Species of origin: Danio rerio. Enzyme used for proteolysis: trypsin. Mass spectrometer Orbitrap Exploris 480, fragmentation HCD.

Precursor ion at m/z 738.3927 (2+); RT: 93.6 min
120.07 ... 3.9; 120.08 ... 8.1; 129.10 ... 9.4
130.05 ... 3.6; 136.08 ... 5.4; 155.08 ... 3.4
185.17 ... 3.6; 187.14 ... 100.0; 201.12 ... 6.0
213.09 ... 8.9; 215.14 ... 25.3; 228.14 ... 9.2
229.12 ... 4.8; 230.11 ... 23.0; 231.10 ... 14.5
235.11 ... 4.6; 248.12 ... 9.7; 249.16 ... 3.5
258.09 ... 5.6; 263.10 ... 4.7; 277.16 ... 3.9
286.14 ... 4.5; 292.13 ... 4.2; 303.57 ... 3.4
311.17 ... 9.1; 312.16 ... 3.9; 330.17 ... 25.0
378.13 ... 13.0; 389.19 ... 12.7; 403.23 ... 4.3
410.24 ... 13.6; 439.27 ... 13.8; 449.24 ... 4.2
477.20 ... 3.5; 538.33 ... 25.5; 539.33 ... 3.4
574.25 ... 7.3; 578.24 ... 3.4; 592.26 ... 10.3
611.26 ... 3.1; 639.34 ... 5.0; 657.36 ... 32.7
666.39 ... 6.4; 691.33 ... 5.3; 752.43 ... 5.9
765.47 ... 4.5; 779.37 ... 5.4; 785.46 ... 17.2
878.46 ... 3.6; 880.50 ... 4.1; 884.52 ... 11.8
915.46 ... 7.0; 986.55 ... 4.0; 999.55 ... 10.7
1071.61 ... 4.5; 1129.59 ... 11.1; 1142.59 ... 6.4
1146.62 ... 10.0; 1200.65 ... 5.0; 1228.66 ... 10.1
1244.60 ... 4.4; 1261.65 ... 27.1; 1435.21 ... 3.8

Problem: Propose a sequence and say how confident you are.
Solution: TLDFDVKPGGVVQT, probability 99%

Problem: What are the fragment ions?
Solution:
187.14: a2
657.36: y7
1261.65: y12
215.14: b2
330.17: b3
230.11: y2-H2O
785.46: y8
231.10: y2-NH3
410.24: internal PGGVV
378.13: internal DFD
884.52: y9
1129.59: b11
999.55: y10
592.26: b5
1228.66: b12
1146.62: y11
248.12: y2
228.14: internal VQ
311.17: internal PGGV
120.08: imm F
574.25: b5-H2O
201.12: internal LD-CO
691.33: b6
229.12: internal LD
263.10: internal DF
235.11: internal DF-CO
120.07: y1
312.16: b3-H2O
477.20: internal DFDV
155.08: internal PG

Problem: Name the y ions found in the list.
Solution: y1, y2, y7, y8, y9, y10, y11 and y12.

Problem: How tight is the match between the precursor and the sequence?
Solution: A theoretical m/z of 738.3907 puts the error at +2.8 ppm.

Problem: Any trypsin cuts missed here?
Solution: Zero missed sites.